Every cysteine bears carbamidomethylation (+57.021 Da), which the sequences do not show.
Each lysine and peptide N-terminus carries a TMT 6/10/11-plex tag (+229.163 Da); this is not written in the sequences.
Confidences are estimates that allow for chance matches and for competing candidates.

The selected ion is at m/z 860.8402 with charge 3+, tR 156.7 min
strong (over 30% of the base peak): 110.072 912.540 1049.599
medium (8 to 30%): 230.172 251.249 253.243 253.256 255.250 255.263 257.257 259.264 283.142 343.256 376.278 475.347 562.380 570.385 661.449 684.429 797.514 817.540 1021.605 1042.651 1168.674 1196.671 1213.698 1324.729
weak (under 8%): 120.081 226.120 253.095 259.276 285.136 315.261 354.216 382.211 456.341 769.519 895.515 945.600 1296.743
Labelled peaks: y1 +K = 376.278, y2 +V = 475.347, y3 +S = 562.380, y4 +V = 661.449, y6 +GV = 817.540, y7 +Q = 945.600, y8 +P = 1042.651, b1 +L = 343.256, b2 +L = 456.341, b3 +N = 570.385, b4 +N = 684.429, b5 +L = 797.514, b6 +D = 912.540, b7 +H = 1049.599, b8 +F = 1196.671, b9 +Q = 1324.729, b6-17 = 895.515, a1 = 315.261, a5 = 769.519, a7 = 1021.605, a8 = 1168.674, a9 = 1296.743, internal PQ = 226.120, internal DH = 253.095, internal PQG = 283.142, internal HF = 285.136, internal PQGV = 382.211, imm(H) = 110.072, imm(F) = 120.081, cleaved tag = 230.172
Likeliest peptide: LLNNLDHFQITPQGVVSVK
Certainty: confident
Other possibilities: n/a
Molecular formula: C112[13C]8H196N28[15N]2O32 | Theoretical neutral mass: 2579.4841 Da | Precursor error: +5.7 ppm | Share of listed intensity explained: 78% | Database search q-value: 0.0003 | From protein: Protocadherin Fat 4 (MGAL_10B063064, A0A8B6DLH2) | Protein's organism: Mytilus galloprovincialis

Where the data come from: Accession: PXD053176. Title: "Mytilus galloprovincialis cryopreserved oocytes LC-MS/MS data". In terms of species, the sample is from Mytilus galloprovincialis. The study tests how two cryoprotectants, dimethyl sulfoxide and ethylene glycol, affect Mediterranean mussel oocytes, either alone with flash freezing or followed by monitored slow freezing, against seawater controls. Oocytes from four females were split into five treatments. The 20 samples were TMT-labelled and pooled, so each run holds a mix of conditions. Experimental condition: material: oocytes; multiplexed conditions: seawater control, DMSO 1.5 M, ethylene glycol 1.5 M, each cryoprotectant with flash freezing or monitored slow freezing; fraction: 8. Digestion: trypsin. The spectra were recorded on LTQ Orbitrap Elite.